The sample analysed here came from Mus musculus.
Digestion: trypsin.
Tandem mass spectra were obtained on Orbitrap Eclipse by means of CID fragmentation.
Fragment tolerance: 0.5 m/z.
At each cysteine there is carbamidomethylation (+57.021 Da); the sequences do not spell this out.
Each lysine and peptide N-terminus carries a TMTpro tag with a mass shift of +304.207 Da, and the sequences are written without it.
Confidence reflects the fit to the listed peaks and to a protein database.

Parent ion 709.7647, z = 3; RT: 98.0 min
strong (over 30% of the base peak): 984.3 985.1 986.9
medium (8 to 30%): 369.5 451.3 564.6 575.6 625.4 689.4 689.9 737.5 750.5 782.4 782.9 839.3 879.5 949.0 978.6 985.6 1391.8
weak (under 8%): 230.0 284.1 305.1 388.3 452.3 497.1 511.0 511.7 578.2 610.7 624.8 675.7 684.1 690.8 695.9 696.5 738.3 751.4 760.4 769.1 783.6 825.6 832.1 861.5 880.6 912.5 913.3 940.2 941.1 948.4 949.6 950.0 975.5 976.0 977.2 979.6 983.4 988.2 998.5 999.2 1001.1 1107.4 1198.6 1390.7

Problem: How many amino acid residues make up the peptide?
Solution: Length: 9 residues.

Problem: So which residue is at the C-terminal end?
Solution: Lysine, i.e. K.

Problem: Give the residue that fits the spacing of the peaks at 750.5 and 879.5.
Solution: The residue mass of glutamate (E) is 129.0, which matches the gap of 129.0.

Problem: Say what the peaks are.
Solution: 451.3 y1; 564.6 y2; 750.5 y3; 879.5 y4; 978.6 y5; 1390.7 y8; 695.9 y8++; 737.5 b1; 369.5 b1++; 511.0 b3++; 575.6 b4++; 625.4 b5++; 689.4 b6++; 782.9 b7++; 839.3 b8++; 452.3 y1 13C; 738.3 b1 13C; 751.4 y3 13C; 880.6 y4 13C; 979.6 y5 13C

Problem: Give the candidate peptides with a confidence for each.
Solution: KPWEVEWLK 99%

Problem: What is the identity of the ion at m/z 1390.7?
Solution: The m/z 1390.7 peak is y8, meaning the last 8 residues (PWEVEWLK), charge 1+.

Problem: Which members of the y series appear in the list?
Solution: y1, y2, y3, y4, y5 and y8.

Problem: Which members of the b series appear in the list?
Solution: b1, b3, b4, b5, b6, b7 and b8.